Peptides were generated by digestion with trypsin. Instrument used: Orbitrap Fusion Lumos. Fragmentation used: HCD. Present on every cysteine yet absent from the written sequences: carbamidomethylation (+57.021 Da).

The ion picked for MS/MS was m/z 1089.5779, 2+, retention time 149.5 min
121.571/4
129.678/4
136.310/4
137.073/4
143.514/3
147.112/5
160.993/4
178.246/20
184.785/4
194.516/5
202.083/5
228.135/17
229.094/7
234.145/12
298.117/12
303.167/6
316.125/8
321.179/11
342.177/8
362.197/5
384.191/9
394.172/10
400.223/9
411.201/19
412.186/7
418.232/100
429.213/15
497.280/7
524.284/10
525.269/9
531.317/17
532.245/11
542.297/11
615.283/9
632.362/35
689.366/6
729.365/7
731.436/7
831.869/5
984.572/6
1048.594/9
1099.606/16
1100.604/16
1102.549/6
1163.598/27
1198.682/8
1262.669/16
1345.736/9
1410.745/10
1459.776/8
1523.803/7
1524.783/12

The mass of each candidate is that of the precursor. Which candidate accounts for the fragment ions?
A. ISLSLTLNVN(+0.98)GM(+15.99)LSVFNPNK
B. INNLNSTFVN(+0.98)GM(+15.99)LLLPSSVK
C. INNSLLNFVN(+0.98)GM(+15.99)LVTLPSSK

C, peptide INNSLLNFVN(+0.98)GM(+15.99)LVTLPSSK.

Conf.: 0.98
Annotated peaks:
- 147.112: y(1)
- 202.083: int. NS
- 228.135: b(2)
- 229.094: int. NN
- 234.145: y(2)
- 298.117: int. NNS-H2O
- 303.167: y(3)-H2O
- 316.125: int. NNS
- 321.179: y(3)
- 342.177: b(3)
- 400.223: y(4)-H2O
- 411.201: b(4)-H2O
- 412.186: b(4)-NH3
- 418.232: y(4)
- 429.213: b(4)
- 524.284: b(5)-H2O
- 525.269: b(5)-NH3
- 531.317: y(5)
- 542.297: b(5)
- 632.362: y(6)
- 731.436: y(7)
- 984.572: y(10)-CH4SO
- 1099.606: y(11)-CH4SO
- 1100.604: y(11)-CH4SO+i
- 1163.598: y(11)
- 1262.669: y(12)
- 1345.736: y(13)-CH4SO
- 1523.803: y(14)